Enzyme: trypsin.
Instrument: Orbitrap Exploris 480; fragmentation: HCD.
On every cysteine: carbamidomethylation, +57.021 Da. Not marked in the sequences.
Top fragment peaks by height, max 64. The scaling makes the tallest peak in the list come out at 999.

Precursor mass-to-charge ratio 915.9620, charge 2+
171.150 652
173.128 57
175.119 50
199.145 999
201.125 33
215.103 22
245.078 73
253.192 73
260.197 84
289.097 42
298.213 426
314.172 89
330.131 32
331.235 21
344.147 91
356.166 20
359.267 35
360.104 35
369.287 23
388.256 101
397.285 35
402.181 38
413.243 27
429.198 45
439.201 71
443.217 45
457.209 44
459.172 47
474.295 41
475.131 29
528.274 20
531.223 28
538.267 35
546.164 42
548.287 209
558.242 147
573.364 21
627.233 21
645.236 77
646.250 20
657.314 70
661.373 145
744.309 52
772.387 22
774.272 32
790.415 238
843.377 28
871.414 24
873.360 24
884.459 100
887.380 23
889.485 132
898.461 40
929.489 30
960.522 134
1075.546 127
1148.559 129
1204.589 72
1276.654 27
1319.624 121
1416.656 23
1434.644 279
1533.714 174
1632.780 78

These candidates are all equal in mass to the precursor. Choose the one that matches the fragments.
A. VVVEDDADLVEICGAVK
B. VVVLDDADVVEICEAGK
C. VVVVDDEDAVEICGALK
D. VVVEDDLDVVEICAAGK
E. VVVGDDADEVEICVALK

Answer: C
b and y ions that find a matching peak: 6 for A, 4 for B, 18 for C, 5 for D and 6 for E.

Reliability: 0.99
Peak labels:
  171.150 a2
  199.145 b2
  215.103 internal-VD
  245.078 internal-DE
  260.197 y2
  289.097 internal-CGA
  298.213 b3
  314.172 internal-VVD
  330.131 internal-VDD
  331.235 y3
  360.104 internal-DDE
  369.287 a4
  388.256 y4
  397.285 b4
  402.181 internal-ICGA
  413.243 internal-VVVD
  429.198 internal-VVDD
  459.172 internal-VDDE
  475.131 internal-DDED
  548.287 y5
  661.373 y6
  790.415 y7
  871.414 b8
  889.485 y8
  960.522 y9
  1075.546 y10
  1204.589 y11
  1319.624 y12
  1434.644 y13
  1533.714 y14
  1632.780 y15